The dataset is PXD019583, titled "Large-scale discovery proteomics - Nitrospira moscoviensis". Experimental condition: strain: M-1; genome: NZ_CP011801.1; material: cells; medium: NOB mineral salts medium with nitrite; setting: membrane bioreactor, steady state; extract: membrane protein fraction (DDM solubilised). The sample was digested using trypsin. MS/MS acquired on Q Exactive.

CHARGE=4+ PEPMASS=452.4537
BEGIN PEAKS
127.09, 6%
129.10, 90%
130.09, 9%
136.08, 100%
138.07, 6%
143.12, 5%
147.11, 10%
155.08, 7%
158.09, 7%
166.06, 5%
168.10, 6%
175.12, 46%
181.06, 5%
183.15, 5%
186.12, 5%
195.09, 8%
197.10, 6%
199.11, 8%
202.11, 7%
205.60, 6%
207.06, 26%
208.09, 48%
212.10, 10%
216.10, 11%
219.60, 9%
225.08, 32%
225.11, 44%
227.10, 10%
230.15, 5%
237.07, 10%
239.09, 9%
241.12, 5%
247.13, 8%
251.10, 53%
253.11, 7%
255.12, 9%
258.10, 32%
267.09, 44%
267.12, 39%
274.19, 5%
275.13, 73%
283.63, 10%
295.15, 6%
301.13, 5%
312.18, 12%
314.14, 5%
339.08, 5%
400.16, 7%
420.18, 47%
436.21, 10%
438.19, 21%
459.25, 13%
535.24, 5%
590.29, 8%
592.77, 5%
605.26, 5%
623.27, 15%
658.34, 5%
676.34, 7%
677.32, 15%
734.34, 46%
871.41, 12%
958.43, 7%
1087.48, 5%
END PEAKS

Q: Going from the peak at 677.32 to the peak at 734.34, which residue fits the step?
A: Gap 57.02: glycine (G), residue mass 57.02.

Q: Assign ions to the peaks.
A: y1 = 175.12 | y2 = 312.18 | y3 = 459.25 | y4 = 590.29 | y5 = 677.32 | y6 = 734.34 | y7 = 871.41 | y7 2+ = 436.21 | y8 = 958.43 | y9 = 1087.48 | y10 2+ = 592.77 | b2 = 275.13 | b2 2+ = 138.07 | b3 = 438.19 | b3 2+ = 219.60 | b4 2+ = 255.12 | b5 2+ = 283.63 | b6 = 623.27 | y1-NH3 = 158.09 | y2-NH3 = 295.15 | y9-H2O 2+ = 535.24 | b3-H2O = 420.18 | b6-H2O = 605.26 | a2 = 247.13 | GP-CO internal = 127.09 | GP internal = 155.08 | HG internal = 195.09 | PE-CO internal = 199.11 | GGP internal = 212.10 | PE internal = 227.10 | HY internal = 301.13 | PES internal = 314.14 | imm. Y = 136.08

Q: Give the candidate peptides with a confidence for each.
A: HHYAGGPESHGSMFHR
Confidence: 0.99
Alternative assignments: n/a

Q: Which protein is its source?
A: Large ribosomal subunit protein uL3 (rplC, A0A0K2G9U3), residues 123 to 138.